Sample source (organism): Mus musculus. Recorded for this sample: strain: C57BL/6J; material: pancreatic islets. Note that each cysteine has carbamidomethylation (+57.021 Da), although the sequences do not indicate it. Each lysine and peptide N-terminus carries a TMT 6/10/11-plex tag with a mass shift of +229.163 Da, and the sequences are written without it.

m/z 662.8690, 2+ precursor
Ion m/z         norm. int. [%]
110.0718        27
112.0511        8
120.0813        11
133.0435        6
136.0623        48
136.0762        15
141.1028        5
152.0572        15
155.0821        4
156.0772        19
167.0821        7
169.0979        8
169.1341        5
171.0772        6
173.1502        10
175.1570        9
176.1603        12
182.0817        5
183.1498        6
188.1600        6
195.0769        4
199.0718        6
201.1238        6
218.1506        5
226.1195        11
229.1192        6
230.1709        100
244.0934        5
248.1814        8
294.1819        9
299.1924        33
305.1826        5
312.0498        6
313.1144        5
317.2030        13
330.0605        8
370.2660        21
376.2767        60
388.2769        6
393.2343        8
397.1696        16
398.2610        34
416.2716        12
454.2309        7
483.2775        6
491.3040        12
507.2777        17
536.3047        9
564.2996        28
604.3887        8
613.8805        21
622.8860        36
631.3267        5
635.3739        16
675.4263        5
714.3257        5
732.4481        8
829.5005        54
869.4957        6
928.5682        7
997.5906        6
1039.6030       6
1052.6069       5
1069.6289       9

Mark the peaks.
376.2767	y1 +K
491.3040	y2 +D
604.3887	y3 +L
675.4263	y4 +A
732.4481	y5 +G
829.5005	y6 +P
928.5682	y7 +V
397.1696	b1 +S[+79.9663]
398.2610	b2-H3PO4
613.8805	p-H3PO4 2+
226.1195	int. PGA
454.2309	int. PGALD
230.1709	whole tag

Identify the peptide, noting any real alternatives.
1. S[+79.9663]VPGALDK (0.99)

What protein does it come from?
Synaptotagmin-like protein 5 (Sytl5, Q80T23), residues 347 to 354.

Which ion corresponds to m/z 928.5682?
m/z: 928.5682 | Ion: y7 | Description: the last 7 residues (VPGALDK), charge 1+

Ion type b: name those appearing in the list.
b1.